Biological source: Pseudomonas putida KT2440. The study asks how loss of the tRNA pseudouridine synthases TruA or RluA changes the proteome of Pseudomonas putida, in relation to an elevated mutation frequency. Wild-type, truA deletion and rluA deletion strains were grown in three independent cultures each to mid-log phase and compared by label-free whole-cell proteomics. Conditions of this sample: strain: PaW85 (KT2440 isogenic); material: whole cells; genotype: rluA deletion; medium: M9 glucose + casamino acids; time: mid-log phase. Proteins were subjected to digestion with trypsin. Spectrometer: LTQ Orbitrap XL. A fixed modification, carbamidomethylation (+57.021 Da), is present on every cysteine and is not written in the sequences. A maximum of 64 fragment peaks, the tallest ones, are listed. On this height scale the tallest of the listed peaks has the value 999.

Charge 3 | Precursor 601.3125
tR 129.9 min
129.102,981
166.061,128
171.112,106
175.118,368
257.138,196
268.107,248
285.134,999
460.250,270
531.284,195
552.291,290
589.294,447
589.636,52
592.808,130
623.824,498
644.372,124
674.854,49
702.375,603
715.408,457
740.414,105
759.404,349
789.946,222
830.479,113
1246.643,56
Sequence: FHGLTPTSMKLEGLDR - probable, 90%
Mods: none
Chemical formula: C79H128N22O24S
Monoisotopic mass: 1800.9193 Da
Precursor mass error: -2.0 ppm
Share of listed intensity explained: 60%
Bond coverage: 7 of 15
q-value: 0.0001
Species: Pseudomonas putida
Precursor neutral mass: 1800.916 Da
Residues whose order the peaks leave open: G3-T5, P6-K10, G13-D15
Interpreted peaks:
* 175.118 = y1+
* 460.250 = y4+
* 589.294 = y5+
* 702.375 = y6+
* 1246.643 = y11+
* 623.824 = y11++
* 759.404 = y14++
* 552.291 = y15+++
* 285.134 = b2+
* 257.138 = a2+
* 171.112 = GL internal